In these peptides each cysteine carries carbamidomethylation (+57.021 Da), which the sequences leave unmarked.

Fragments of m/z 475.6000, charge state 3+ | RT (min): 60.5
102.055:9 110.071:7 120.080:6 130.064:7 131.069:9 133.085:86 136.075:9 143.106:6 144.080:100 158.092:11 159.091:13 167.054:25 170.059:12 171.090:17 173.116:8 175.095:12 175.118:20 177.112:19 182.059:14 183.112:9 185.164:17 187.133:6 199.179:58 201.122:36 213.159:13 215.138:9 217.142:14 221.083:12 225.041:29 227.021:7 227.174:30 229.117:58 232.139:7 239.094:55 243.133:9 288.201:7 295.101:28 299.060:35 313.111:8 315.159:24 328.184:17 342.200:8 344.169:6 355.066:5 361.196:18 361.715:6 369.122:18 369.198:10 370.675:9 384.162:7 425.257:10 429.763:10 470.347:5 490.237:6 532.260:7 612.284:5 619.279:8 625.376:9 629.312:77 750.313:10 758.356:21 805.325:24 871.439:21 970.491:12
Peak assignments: 175.118 y1, 232.139 y2, 369.198 y3, 532.260 y4, 629.312 y5, 315.159 y5^2+, 758.356 y6, 871.439 y7, 227.174 b2, 158.092 y1-NH3, 612.284 y5-NH3, 370.675 y6-H2O^2+, 199.179 a2, 328.184 int. VEV, 342.200 int. LVE, 102.055 imm(E), 110.071 imm(H), 136.075 imm(Y)
Possible peptides:
* LLVEVLEPYHGR: very high
Theoretical neutral mass: 1423.7823 Da
Bonds covered: 8 of 11
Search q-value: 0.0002
Species: Nitrospira moscoviensis
Measured neutral mass: 1423.778 Da
Order not fixed by the main ion series: V3-V5

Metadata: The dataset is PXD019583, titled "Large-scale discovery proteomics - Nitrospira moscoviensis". In terms of species, the sample is from Nitrospira moscoviensis. Recorded for this sample: run type: fraction series; strain: M-1; genome: NZ_CP011801.1; material: cells; medium: NOB mineral salts medium with nitrite; setting: membrane bioreactor, steady state; extract: soluble protein fraction, high pH reversed-phase fractionated; fraction: high pH fraction 5. Proteins were subjected to digestion with trypsin. Instrument | Q Exactive.